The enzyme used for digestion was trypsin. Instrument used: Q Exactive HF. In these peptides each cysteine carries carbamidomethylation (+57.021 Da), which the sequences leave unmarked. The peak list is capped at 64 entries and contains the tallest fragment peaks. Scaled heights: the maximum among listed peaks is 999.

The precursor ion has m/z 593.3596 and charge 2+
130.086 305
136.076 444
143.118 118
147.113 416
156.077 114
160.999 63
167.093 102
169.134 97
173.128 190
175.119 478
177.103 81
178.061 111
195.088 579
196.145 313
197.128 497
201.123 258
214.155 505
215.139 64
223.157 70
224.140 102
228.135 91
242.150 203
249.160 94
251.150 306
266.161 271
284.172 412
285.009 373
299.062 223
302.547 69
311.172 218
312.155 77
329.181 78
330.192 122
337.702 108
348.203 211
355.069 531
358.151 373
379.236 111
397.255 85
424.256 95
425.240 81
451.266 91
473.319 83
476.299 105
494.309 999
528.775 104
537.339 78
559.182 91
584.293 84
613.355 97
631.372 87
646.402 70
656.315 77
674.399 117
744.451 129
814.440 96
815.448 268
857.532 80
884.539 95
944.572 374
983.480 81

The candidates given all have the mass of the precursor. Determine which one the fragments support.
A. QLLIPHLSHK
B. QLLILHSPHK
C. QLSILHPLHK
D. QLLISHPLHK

Pick C, QLSILHPLHK. The counts of b and y ions that match are 5 for A, 4 for B, 10 for C and 7 for D.

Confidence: almost certain, 99%
What each peak is: {"y1-NH3": 130.086, "y1": 147.113, "a2": 214.155, "b2-H2O": 224.140, "b2": 242.150, "y2-H2O": 266.161, "y2": 284.172, "b3-H2O": 311.172, "b3-NH3": 312.155, "b3": 329.181, "b6-H2O^2": 337.702, "int(LHP)": 348.203, "y3": 397.255, "b4-H2O": 424.256, "b4-NH3": 425.240, "int(SILH)": 451.266, "y4-H2O": 476.299, "y4": 494.309, "b5-H2O": 537.339, "y5": 631.372, "b6-H2O": 674.399, "y6": 744.451, "y7": 857.532, "b8-H2O": 884.539, "y8": 944.572}